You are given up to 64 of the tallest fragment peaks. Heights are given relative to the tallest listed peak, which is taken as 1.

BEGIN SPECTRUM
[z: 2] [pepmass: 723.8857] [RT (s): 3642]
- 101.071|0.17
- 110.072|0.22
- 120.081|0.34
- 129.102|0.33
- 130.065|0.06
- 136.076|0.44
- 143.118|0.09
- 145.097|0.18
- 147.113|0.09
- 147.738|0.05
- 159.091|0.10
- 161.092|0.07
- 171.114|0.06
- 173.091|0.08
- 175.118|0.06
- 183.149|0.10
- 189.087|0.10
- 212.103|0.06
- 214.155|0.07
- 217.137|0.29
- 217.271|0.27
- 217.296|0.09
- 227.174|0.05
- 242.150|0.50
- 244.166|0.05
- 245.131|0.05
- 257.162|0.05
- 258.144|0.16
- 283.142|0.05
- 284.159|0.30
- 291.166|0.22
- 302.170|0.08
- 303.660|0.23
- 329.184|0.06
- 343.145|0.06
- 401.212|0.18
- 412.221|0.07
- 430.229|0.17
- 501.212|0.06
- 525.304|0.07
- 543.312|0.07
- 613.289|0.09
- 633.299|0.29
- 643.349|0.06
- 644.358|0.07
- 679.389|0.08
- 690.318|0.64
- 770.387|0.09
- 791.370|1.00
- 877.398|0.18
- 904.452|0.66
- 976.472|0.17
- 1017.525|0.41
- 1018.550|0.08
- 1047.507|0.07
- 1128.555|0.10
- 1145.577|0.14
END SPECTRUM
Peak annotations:
  147.113 y1
  291.166 y3
  633.299 y6
  690.318 y7
  791.370 y8
  904.452 y9
  1017.525 y10
  1145.577 y11
  189.087 b2
  302.170 b3
  430.229 b4
  543.312 b5
  129.102 y1-18
  1128.555 y11-17
  284.159 b3-18
  412.221 b4-18
  525.304 b5-18
  161.092 a2
  212.103 int(PN)
  214.155 int(IQ-28)
  227.174 int(LI)
  242.150 int(IQ)
  343.145 int(PNM)
  101.071 imm(Q)
Best match: TSIQLITGPNMSGK, very high
Modifications: none | Intensity explained: 58% | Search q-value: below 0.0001 | Organism: Streptococcus mutans | Precursor neutral mass: 1445.757 Da | Residues the ladder does not order: T1-S2, P9-M11, S12-G13

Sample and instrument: Biological source: Streptococcus mutans serotype C. Streptococcus mutans wild type and deletion mutants of sortase A and the 4'-phosphopantetheinyl transferase Sfp were compared. These runs are the proteomes of cytoplasmic membrane preparations from each strain. The design tests how the gene deletions change the membrane proteome. Experimental condition: material: cytoplasmic membrane; medium: Terleckyj defined medium; genotype: wild type. Protein cleavage by trypsin. Measured on Q Exactive HF.